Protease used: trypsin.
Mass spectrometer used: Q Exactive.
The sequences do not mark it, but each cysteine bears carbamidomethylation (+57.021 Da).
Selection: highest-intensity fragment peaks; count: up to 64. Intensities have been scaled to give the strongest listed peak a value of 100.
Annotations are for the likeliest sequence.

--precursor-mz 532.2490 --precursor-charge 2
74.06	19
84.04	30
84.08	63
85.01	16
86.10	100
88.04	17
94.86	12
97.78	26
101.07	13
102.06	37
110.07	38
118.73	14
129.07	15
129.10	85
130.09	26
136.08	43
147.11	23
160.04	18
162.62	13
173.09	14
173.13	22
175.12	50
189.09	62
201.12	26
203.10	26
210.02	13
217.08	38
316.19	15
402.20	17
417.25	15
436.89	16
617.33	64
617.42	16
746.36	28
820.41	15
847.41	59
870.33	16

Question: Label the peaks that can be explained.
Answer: 175.12 y1, 417.25 y3, 617.33 y5, 746.36 y6, 847.41 y7, 217.08 b2, 189.09 a2, 74.06 T immonium, 84.04 E-H2O immonium, 86.10 L/I immonium, 102.06 E immonium

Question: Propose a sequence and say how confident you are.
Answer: {"SETEAELER": "99%"}